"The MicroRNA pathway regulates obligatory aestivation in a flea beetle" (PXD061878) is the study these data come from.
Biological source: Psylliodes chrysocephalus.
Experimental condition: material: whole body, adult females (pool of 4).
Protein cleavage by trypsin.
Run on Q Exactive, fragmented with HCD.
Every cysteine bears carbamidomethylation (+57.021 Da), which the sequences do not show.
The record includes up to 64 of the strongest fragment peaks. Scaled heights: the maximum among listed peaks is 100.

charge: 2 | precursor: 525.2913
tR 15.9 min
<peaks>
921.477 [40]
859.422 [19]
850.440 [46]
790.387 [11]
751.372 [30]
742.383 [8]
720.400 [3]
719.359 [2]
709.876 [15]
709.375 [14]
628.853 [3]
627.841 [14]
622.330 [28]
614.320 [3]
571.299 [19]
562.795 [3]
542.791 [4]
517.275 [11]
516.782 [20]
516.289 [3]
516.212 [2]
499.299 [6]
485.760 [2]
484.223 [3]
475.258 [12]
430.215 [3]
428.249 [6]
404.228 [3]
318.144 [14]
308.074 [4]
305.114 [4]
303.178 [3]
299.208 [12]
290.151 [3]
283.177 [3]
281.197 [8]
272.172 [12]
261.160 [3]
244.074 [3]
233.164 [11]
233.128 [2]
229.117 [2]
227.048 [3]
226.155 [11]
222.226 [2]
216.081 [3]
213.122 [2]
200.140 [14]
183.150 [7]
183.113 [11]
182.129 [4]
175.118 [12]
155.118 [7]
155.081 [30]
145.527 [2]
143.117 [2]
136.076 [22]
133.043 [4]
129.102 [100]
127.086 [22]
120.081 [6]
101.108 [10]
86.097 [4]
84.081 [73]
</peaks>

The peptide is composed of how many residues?
The peptide has 9 residues.

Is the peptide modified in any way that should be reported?
Nope.

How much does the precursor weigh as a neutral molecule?
1048.568 Da, found by subtracting 1.00728 from the m/z and multiplying the difference by 2.

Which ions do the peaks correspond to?
y1 +R = 175.12; y2 +Q = 303.18; y3 +T = 404.23; y4 +A = 475.26; y5 +F = 622.33; y6 +E = 751.37; y7 +V = 850.44; y8 +A = 921.48; b2 +KA = 200.14; b3 +V = 299.21; b4 +E = 428.25; b2-H2O = 182.13; b2-NH3 = 183.11; b3-H2O = 281.20; a1 = 101.11; precursor-H2O²⁺ = 516.29; precursor-NH3²⁺ = 516.78; imm K-NH3 = 84.08; imm F = 120.08

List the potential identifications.
KAVEFATQR (0.99)

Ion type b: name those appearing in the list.
b2, b3 and b4.

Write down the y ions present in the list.
y1, y2, y3, y4, y5, y6, y7 and y8.